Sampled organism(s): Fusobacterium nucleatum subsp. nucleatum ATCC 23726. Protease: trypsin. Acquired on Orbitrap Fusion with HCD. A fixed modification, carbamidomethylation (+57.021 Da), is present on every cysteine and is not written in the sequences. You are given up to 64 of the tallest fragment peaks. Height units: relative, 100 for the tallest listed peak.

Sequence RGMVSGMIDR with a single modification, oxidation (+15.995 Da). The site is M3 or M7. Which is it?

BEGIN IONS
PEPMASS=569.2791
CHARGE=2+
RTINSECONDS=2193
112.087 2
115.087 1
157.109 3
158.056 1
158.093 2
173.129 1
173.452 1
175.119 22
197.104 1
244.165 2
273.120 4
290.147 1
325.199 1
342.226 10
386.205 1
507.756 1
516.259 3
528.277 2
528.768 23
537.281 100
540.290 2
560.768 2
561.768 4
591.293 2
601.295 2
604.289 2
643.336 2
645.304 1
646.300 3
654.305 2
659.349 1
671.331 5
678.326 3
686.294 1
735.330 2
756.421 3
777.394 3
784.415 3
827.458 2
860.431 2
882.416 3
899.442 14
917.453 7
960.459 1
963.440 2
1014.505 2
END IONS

On the basis of y5 at 591.293, y6 at 678.326 and y7 at 777.394, the site that fits is M3, not M7. M3 bears the modification, and the peptide is RGM[+15.9949]VSGMIDR.

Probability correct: 99%
Annotation: 537.281 prec-CH4SO++, 175.119 y1, 899.442 b9-CH4SO, 917.453 y9-CH4SO, 671.331 b7-CH4SO, 273.120 y2-NH3, 516.259 y4-H2O, 678.326 y6, 784.415 b8-CH4SO, 157.109 y1-H2O, 777.394 y7, 158.093 y1-NH3, 540.290 b6-CH4SO, 112.087 immonium R-NH3, 860.431 y8-CH4SO, 735.330 b7, 591.293 y5, 560.768 prec-NH3++, 963.440 b9, 604.289 b6, 197.104 b2-NH3, 386.205 y3-NH3, 290.147 y2